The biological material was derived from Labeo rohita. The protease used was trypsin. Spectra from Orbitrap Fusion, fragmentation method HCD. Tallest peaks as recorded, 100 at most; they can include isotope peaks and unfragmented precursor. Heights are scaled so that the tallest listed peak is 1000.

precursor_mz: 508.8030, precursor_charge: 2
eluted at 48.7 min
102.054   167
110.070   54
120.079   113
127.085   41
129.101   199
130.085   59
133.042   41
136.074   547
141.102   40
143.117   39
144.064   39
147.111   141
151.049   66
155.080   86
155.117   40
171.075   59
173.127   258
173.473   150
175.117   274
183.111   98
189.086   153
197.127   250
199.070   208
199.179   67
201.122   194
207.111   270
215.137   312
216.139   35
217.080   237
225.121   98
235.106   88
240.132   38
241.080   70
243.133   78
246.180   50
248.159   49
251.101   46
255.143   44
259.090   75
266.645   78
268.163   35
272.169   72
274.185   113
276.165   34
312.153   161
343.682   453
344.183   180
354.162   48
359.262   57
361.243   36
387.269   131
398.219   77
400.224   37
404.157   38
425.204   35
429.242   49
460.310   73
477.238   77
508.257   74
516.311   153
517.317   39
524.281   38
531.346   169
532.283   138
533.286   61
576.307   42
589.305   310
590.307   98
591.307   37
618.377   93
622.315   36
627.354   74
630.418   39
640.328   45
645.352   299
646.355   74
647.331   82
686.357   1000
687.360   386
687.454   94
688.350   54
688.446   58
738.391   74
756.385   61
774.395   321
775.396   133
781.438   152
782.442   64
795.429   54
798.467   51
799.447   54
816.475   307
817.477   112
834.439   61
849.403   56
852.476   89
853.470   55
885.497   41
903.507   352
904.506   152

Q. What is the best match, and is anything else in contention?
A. LSEGVATLVK
Confidence in the match: 0.99

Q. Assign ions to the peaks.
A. 147.11 y1, 246.18 y2, 359.26 y3, 460.31 y4, 531.35 y5, 630.42 y6, 816.48 y8, 903.51 y9, 201.12 b2, 129.10 y1-18, 130.09 y1-17, 798.47 y8-18, 799.45 y8-17, 885.50 y9-18, 183.11 b2-18, 312.15 b3-18, 640.33 b7-18, 852.48 b9-18, 173.13 a2, 102.05 imm E, 817.48 y8 M+1, 904.51 y9 M+1